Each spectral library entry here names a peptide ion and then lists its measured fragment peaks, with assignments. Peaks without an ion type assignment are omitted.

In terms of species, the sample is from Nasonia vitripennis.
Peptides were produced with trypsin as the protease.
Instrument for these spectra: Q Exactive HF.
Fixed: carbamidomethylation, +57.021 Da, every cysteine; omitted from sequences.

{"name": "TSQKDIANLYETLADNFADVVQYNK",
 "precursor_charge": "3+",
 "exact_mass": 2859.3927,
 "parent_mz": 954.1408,
 "ions": [[214.119,30.0,"b4-H2O²⁺"],[261.155,35.7,"y2"],[424.217,54.7,"y3"],[460.224,32.6,"y8-NH3²⁺"],[535.250,34.3,"y4-NH3"],[552.277,55.8,"y4"],[651.347,50.5,"y5"],[674.337,32.7,"b12-NH3²⁺"],[841.389,34.5,"b8-NH3"],[847.437,30.2,"y7-H2O"],[858.415,100.0,"b8"],[865.444,40.5,"y7"],[936.474,90.1,"y8"],[971.516,69.4,"b9"],[1083.556,37.6,"y9"],[1197.581,33.8,"y10"],[1312.616,63.5,"y11"],[1383.660,90.3,"y12"]]}
Confidence: very strong, 99%

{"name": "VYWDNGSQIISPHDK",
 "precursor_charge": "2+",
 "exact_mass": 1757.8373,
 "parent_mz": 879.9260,
 "ions": [[129.102,54.9,"y1-H2O"],[130.086,7.7,"y1-NH3"],[136.076,76.6,"imm. Y"],[147.112,22.6,"y1"],[159.092,82.8,"imm. W"],[235.119,12.7,"int(PH)"],[235.144,70.4,"a2"],[242.149,25.1,"int(QI)"],[263.138,28.6,"b2"],[302.114,8.3,"int(WD)"],[350.147,7.7,"int(YW)"],[399.197,32.2,"y3"],[496.252,89.1,"y4"],[565.270,10.9,"y5-H2O"],[583.283,100.0,"y5"],[696.366,43.2,"y6"],[748.855,20.4,"y13²⁺"],[809.447,30.4,"y7"],[870.917,10.9,"prec-H2O²⁺"],[937.505,8.9,"y8"],[1024.533,10.5,"y9"],[1046.461,10.3,"b9-NH3"],[1081.561,42.0,"y10"],[1195.609,37.0,"y11"],[1293.596,8.6,"y12-NH3"],[1310.621,50.8,"y12"],[1343.631,8.1,"b12-NH3"],[1479.670,7.6,"y13-NH3"],[1496.721,35.6,"y13"],[1497.696,19.8,"b13"]]}
Confidence: very strong, 99%

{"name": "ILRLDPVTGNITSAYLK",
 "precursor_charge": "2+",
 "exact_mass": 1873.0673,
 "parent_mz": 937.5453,
 "ions": [[129.102,44.7,"y1-H2O"],[130.086,13.2,"y1-NH3"],[136.075,30.5,"imm. Y"],[147.112,35.5,"y1"],[199.181,5.0,"a2"],[201.123,4.0,"int(VT)"],[260.195,26.9,"y2"],[383.277,4.3,"b3"],[423.258,21.5,"y3"],[494.297,7.9,"y4"],[540.313,9.9,"b10²⁺"],[581.325,9.1,"y5"],[596.851,18.9,"b11²⁺"],[611.386,100.0,"b5"],[638.864,4.0,"b12-NH3²⁺"],[647.373,12.5,"b12²⁺"],[681.889,4.6,"b13-H2O²⁺"],[682.381,19.3,"y6"],[717.400,13.2,"b14-H2O²⁺"],[726.406,8.1,"b14²⁺"],[807.507,11.1,"b7"],[807.952,4.2,"b15²⁺"],[908.554,3.7,"b8"],[928.539,8.0,"prec-H2O²⁺"],[1067.563,9.7,"y10"],[1192.692,9.1,"b11"],[1263.691,54.0,"y12"],[1451.814,23.6,"b14"],[1614.882,20.3,"b15"],[1699.960,3.7,"a16"],[1727.961,9.5,"b16"],[1728.959,11.5,"b16 iso1"]]}
Confidence: very strong, 99%

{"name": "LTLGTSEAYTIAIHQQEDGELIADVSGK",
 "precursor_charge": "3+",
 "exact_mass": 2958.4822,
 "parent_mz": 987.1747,
 "ions": [[204.134,28.1,"y2"],[215.139,68.5,"b2"],[272.159,28.0,"int(TLG)"],[291.166,52.1,"y3"],[310.211,39.7,"b3-H2O"],[390.234,40.9,"y4"],[505.259,27.3,"y5"],[576.299,51.3,"y6"],[813.395,36.0,"y15²⁺"],[905.457,41.1,"y17²⁺"],[961.991,23.4,"y18²⁺"],[1012.519,100.0,"y19²⁺"],[1094.054,72.7,"y20²⁺"],[1103.556,29.1,"y11"],[1129.571,74.5,"y21²⁺"],[1194.087,40.6,"y22²⁺"],[1232.600,29.6,"y12"],[1237.614,72.9,"y23²⁺"],[1288.129,32.9,"y24²⁺"],[1316.640,95.8,"y25²⁺"],[1360.664,27.6,"y13"],[1373.182,39.5,"y26²⁺"],[1488.725,30.9,"y14"],[1625.778,58.7,"y15"],[1809.904,22.4,"y17"]]}
Confidence: strong, 90%